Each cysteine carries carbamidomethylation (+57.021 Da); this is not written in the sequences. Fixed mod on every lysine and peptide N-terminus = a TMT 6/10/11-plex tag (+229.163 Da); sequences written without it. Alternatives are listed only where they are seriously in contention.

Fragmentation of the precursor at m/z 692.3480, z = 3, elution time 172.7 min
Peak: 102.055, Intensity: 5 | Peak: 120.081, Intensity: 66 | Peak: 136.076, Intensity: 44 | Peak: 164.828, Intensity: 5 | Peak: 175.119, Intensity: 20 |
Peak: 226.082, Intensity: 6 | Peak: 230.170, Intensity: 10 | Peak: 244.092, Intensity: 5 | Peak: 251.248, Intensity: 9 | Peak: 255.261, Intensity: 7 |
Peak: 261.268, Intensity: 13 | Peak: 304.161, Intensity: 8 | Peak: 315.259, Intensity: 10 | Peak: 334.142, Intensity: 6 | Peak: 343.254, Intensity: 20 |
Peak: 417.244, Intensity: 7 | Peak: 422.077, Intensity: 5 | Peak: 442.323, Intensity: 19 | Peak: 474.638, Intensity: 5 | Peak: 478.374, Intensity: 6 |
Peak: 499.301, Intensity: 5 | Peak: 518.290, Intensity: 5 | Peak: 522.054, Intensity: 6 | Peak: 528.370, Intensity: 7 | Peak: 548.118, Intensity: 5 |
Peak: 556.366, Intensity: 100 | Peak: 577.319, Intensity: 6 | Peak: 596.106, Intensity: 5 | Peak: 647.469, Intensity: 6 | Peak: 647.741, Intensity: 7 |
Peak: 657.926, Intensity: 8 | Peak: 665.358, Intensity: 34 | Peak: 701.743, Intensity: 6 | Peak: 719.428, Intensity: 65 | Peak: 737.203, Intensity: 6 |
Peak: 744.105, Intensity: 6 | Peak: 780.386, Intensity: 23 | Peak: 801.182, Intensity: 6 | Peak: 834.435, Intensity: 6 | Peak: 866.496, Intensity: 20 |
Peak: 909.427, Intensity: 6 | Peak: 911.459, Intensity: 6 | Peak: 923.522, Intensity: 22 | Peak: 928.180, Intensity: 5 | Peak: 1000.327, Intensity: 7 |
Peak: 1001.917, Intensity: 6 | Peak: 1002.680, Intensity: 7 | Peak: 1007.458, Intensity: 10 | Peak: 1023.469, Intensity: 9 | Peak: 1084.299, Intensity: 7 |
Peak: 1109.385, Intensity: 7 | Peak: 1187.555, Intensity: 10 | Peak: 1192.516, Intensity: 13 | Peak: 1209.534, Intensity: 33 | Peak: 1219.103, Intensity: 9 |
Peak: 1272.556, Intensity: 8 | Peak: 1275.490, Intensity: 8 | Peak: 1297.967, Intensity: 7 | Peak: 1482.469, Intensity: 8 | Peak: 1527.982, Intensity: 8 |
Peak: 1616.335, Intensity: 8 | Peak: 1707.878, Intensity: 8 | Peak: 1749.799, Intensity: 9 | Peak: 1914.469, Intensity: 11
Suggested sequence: LVNYFGENEDFTIER
ID confidence: secure, 99%
Formula: C91[13C]4H140N21[15N]O30
Calculated monoisotopic mass: 2074.0210 Da
Mass error: +0.6 ppm
Explained intensity: 67%
Residues the ladder does not order: none
Peak identities:
Peak: 102.055, Intensity: 5 (immonium E) | Peak: 120.081, Intensity: 66 (immonium F) | Peak: 136.076, Intensity: 44 (immonium Y) | Peak: 164.828, Intensity: 5 (unassigned) | Peak: 175.119, Intensity: 20 (y1) |
Peak: 226.082, Intensity: 6 (int. EN-H2O) | Peak: 230.170, Intensity: 10 (whole tag) | Peak: 244.092, Intensity: 5 (int. EN) | Peak: 251.248, Intensity: 9 (unassigned) | Peak: 255.261, Intensity: 7 (unassigned) |
Peak: 261.268, Intensity: 13 (unassigned) | Peak: 304.161, Intensity: 8 (y2) | Peak: 315.259, Intensity: 10 (a1) | Peak: 334.142, Intensity: 6 (int. FGE) | Peak: 343.254, Intensity: 20 (b1) |
Peak: 417.244, Intensity: 7 (y3) | Peak: 422.077, Intensity: 5 (unassigned) | Peak: 442.323, Intensity: 19 (b2) | Peak: 474.638, Intensity: 5 (unassigned) | Peak: 478.374, Intensity: 6 (unassigned) |
Peak: 499.301, Intensity: 5 (unassigned) | Peak: 518.290, Intensity: 5 (y4) | Peak: 522.054, Intensity: 6 (unassigned) | Peak: 528.370, Intensity: 7 (a3) | Peak: 548.118, Intensity: 5 (unassigned) |
Peak: 556.366, Intensity: 100 (b3) | Peak: 577.319, Intensity: 6 (unassigned) | Peak: 596.106, Intensity: 5 (unassigned) | Peak: 647.469, Intensity: 6 (unassigned) | Peak: 647.741, Intensity: 7 (unassigned) |
Peak: 657.926, Intensity: 8 (unassigned) | Peak: 665.358, Intensity: 34 (y5) | Peak: 701.743, Intensity: 6 (unassigned) | Peak: 719.428, Intensity: 65 (b4) | Peak: 737.203, Intensity: 6 (unassigned) |
Peak: 744.105, Intensity: 6 (unassigned) | Peak: 780.386, Intensity: 23 (y6) | Peak: 801.182, Intensity: 6 (unassigned) | Peak: 834.435, Intensity: 6 (unassigned) | Peak: 866.496, Intensity: 20 (b5) |
Peak: 909.427, Intensity: 6 (y7) | Peak: 911.459, Intensity: 6 (unassigned) | Peak: 923.522, Intensity: 22 (b6) | Peak: 928.180, Intensity: 5 (unassigned) | Peak: 1000.327, Intensity: 7 (unassigned) |
Peak: 1001.917, Intensity: 6 (unassigned) | Peak: 1002.680, Intensity: 7 (unassigned) | Peak: 1007.458, Intensity: 10 (unassigned) | Peak: 1023.469, Intensity: 9 (y8) | Peak: 1084.299, Intensity: 7 (unassigned) |
Peak: 1109.385, Intensity: 7 (unassigned) | Peak: 1187.555, Intensity: 10 (unassigned) | Peak: 1192.516, Intensity: 13 (y10-NH3) | Peak: 1209.534, Intensity: 33 (y10) | Peak: 1219.103, Intensity: 9 (unassigned) |
Peak: 1272.556, Intensity: 8 (unassigned) | Peak: 1275.490, Intensity: 8 (unassigned) | Peak: 1297.967, Intensity: 7 (unassigned) | Peak: 1482.469, Intensity: 8 (unassigned) | Peak: 1527.982, Intensity: 8 (unassigned) |
Peak: 1616.335, Intensity: 8 (unassigned) | Peak: 1707.878, Intensity: 8 (unassigned) | Peak: 1749.799, Intensity: 9 (unassigned) | Peak: 1914.469, Intensity: 11 (unassigned)

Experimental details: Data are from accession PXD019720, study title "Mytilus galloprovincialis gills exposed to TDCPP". Material from Mytilus galloprovincialis was analysed. Conditions of this sample: run type: fraction series; material: gills; mixed conditions: control, solvent control (acetone) and TDCPP 10 µg/L at 7 and 28 days; extract: high pH reversed-phase peptide fraction; fraction: fraction 4. Proteins were cut into peptides with trypsin. The peptides were measured on LTQ Orbitrap Elite.